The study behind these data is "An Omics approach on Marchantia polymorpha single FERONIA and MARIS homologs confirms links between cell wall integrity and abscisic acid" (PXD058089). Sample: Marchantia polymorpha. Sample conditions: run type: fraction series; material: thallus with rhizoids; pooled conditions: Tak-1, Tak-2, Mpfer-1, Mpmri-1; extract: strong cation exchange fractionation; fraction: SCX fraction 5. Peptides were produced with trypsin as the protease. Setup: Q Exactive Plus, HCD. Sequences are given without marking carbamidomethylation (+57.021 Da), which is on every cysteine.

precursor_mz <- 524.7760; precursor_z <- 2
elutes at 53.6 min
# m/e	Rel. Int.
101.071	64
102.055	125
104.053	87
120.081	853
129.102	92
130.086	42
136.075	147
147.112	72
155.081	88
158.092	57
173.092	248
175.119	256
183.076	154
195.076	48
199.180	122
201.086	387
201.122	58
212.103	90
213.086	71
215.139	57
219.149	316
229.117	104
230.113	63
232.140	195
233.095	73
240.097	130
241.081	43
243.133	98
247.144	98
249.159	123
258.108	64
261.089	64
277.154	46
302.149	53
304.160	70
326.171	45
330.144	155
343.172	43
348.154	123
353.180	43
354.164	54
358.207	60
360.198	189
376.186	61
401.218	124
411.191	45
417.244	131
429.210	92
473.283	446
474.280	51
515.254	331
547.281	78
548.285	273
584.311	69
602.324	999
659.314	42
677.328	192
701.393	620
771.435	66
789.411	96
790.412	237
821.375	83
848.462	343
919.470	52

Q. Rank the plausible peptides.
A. EAFVELQGR
Estimated probability: 99%
Next best: nothing close

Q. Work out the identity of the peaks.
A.
y1 +R	175.119
y2 +G	232.140
y3 +Q	360.198
y4 +L	473.283
y5 +E	602.324
y6 +V	701.393
y7 +F	848.462
b2 +EA	201.086
b3 +F	348.154
y1-NH3	158.092
y3-NH3	343.172
y5-H2O	584.311
b2-H2O	183.076
b3-H2O	330.144
b4-H2O	429.210
a1	102.055
a2	173.092
VE-CO internal	201.122
EL-CO internal	215.139
FV-CO internal	219.149
VE internal	229.117
EL internal	243.133
FV internal	247.144
FVE internal	376.186
Imm-Q	101.071
Imm-F	120.081

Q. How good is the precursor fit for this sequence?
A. From the calculated m/z, 524.7747, an error of +2.4 ppm follows.

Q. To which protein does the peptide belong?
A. Prefoldin subunit 3 (AXG93_115s1160, A0A176W5V8), residues 8 to 16 (shared; other genes: 1).

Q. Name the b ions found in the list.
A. b2 and b3.

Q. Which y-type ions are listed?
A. y1, y2, y3, y4, y5, y6 and y7.